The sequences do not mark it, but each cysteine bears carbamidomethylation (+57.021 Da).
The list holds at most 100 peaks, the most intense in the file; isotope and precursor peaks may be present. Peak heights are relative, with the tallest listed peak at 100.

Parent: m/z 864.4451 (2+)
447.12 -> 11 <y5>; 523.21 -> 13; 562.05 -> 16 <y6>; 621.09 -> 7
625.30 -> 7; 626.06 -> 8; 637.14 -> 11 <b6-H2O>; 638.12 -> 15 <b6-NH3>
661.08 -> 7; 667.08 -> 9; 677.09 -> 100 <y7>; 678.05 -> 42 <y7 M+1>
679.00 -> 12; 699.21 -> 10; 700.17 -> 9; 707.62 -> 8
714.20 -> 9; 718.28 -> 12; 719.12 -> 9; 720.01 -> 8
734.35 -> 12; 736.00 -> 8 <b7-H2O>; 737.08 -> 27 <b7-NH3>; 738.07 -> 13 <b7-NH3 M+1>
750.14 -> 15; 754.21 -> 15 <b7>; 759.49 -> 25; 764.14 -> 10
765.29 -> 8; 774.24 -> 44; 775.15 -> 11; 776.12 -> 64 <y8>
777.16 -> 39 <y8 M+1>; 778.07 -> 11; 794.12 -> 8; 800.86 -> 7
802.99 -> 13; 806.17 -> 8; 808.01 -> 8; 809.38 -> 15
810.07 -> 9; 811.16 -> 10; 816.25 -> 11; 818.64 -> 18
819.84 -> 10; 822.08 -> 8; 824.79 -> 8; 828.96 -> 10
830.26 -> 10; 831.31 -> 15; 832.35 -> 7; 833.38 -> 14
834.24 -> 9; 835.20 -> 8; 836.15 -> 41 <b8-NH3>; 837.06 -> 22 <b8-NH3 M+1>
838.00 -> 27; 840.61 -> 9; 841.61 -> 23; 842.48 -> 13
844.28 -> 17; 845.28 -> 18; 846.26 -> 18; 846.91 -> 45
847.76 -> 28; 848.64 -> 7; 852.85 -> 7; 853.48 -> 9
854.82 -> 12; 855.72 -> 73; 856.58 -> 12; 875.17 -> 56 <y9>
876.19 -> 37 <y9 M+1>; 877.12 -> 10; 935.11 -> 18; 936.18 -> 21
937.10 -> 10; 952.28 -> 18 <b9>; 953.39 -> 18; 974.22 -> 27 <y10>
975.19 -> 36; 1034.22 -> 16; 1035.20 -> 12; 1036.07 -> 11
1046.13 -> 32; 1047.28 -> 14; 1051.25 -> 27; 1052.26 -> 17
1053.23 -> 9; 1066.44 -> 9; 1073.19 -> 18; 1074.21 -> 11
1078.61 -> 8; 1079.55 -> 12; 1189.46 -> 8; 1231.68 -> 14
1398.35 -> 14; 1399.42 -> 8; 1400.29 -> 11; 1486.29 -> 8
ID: QNSPLDVVVVN(deam)DSGGVK (prob. 0.98)
Modifications: deamidation on N11
Chemical formula: C73H122N20O28
Theoretical neutral mass: 1726.8737 Da
Mass error: +1.1 ppm
Intensity explained: 33%
Bonds covered: 6 of 16
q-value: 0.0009
Neutral mass: 1726.876 Da
Order taken from the database: Q1-V7, S13-K17

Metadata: Protein cleavage by trypsin. The method of fragmentation was CID. MS2 resolution: low (0.5 m/z tolerance).